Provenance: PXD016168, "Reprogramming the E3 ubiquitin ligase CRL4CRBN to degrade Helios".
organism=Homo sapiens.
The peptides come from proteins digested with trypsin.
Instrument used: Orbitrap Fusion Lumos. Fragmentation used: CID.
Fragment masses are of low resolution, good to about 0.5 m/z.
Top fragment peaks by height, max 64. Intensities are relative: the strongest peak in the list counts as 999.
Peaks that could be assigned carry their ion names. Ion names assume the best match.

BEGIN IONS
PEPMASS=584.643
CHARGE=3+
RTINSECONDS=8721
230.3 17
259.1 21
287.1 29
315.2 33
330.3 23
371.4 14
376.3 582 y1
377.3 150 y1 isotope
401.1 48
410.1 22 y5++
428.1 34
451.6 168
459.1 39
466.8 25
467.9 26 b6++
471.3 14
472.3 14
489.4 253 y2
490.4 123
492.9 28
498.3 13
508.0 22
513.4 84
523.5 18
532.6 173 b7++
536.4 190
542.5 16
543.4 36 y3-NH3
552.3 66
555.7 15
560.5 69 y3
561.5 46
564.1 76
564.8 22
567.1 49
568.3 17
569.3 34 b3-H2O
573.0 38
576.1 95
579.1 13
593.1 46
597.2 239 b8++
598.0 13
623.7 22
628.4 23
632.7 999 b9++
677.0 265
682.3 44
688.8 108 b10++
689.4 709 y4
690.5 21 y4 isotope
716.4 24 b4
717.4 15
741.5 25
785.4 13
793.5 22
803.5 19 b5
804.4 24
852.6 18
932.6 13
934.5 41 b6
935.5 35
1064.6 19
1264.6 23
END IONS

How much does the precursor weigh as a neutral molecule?
1750.907 Da [(m/z − 1.00728) × 3].

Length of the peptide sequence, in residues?
11 residues in total.

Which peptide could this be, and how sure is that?
[+229.1629]-DLEESMEEALK[+229.1629] (0.99)

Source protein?
AT-rich interactive domain-containing protein 4A (ARID4A, P29374), residues 423 to 433.